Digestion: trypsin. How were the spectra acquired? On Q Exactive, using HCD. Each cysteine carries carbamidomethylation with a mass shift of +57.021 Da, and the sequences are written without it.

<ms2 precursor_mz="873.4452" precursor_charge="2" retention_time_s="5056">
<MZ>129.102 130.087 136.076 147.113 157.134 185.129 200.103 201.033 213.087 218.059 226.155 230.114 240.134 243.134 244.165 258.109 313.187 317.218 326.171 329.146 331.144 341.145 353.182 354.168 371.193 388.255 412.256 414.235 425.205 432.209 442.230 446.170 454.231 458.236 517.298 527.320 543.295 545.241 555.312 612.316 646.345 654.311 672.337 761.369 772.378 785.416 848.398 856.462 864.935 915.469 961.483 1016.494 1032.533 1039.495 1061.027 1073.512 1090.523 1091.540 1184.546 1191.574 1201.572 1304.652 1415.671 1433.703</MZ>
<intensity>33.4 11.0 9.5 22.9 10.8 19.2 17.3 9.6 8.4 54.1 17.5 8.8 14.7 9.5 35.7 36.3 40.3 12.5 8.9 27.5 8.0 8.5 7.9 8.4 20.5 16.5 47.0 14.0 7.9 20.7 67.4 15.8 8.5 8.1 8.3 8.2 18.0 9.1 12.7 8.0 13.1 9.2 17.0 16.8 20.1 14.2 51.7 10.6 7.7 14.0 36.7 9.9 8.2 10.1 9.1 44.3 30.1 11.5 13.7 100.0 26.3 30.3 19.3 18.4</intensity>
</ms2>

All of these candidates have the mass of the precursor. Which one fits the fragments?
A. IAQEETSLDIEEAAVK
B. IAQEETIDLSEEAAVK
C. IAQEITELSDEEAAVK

IAQEITELSDEEAAVK, option C.

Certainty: 99%
Peak identities: 129.102 (y_1-H2O), 130.087 (y_1-NH3), 147.113 (y_1), 157.134 (a_2), 185.129 (b_2), 200.103 (internal-AQ), 230.114 (internal-QE-CO), 243.134 (internal-EI), 258.109 (internal-QE), 313.187 (b_3), 317.218 (y_3), 329.146 (internal-AQE), 353.182 (internal-QEI-H2O), 371.193 (internal-QEI), 388.255 (y_4), 414.235 (a_4), 425.205 (b_4-NH3), 442.230 (b_4), 517.298 (y_5), 527.320 (a_5), 555.312 (b_5), 646.345 (y_6), 761.369 (y_7), 772.378 (y_14-H2O^2), 848.398 (y_8), 864.935 (parent-NH3^2), 961.483 (y_9), 1090.523 (y_10), 1191.574 (y_11), 1304.652 (y_12), 1433.703 (y_13)